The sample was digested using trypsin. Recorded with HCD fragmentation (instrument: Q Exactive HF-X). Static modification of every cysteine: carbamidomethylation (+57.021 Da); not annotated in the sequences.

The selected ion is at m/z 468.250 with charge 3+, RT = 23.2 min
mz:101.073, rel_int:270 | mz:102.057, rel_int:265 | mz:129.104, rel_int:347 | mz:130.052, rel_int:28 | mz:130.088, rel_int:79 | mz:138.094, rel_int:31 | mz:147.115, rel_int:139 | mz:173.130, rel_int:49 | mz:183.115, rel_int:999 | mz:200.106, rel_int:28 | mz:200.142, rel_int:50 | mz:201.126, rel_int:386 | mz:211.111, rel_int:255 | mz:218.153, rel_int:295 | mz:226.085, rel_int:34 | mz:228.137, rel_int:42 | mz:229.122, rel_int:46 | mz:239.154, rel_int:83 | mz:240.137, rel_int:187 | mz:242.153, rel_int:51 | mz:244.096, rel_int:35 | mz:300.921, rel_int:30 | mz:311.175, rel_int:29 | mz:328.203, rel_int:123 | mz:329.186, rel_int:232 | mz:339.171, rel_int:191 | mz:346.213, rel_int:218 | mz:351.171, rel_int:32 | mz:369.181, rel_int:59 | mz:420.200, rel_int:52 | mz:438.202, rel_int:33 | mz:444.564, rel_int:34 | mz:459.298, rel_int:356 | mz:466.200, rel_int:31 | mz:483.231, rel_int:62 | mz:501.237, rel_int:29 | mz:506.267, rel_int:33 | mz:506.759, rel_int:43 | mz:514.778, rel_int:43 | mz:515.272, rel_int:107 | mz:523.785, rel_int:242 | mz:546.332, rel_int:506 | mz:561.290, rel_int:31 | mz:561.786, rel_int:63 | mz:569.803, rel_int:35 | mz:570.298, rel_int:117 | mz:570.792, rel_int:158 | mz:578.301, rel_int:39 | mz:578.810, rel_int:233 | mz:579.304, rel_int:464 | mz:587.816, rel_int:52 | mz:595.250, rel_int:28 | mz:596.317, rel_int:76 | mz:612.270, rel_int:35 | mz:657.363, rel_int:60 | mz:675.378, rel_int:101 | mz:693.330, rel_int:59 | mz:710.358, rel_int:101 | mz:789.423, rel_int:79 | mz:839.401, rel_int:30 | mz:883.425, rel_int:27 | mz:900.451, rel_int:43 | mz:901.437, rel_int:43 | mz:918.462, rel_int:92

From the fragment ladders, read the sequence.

Charge 3+ and m/z 468.250 put the neutral mass of the precursor at 1401.728 Da.

y series, read from the C-terminus, starting from water plus a proton (19.018):
y1 147.115: +128.097 = K
y2 218.153: +71.038 = A
y3 346.213: +128.060 = Q
y4 459.298: +113.085 = L/I
y5 546.332: +87.034 = S
y6 675.378: +129.046 = E
y7 789.423: +114.045 = N
y8 918.462: +129.039 = E
Intact peptide (MH+) less the final y ion: 484.27 = a stretch of undetermined residues

Result: [484.27 Da]ENESLQAK, incomplete where a mass is shown. Each L may be isoleucine.

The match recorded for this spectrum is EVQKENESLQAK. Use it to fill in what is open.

484.27: EVQK, 484.265 by calculation
Whole peptide: calculated 1401.710 Da, measured 1401.728.

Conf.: 0.99
Labelled peaks:
  546.332 y5
  579.304 y10-NH3^2+
  201.126 a2
  459.298 y4
  129.104 y1-H2O
  218.153 y2
  101.073 imm. Q
  102.057 a1
  211.111 b2-H2O
  523.785 y9^2+
  578.810 y10-H2O^2+
  329.186 a3
  346.213 y3
  339.171 b3-H2O
  147.115 y1
  328.203 y3-H2O
  515.272 y9-NH3^2+
  710.358 b6-H2O
  675.378 y6
  918.462 y8
  130.088 y1-NH3
  789.423 y7
  596.317 b5-H2O
  657.363 y6-H2O
  420.200 b7-H2O^2+
  587.816 y10^2+
  242.153 internal LQ
  200.142 y2-H2O
  229.122 b2
  514.778 y9-H2O^2+
  900.451 y8-H2O
  901.437 y8-NH3
  228.137 internal VQ
  244.096 internal EN
  226.085 internal EN-H2O
  839.401 b7-H2O
  501.237 internal KENE
  200.106 internal QA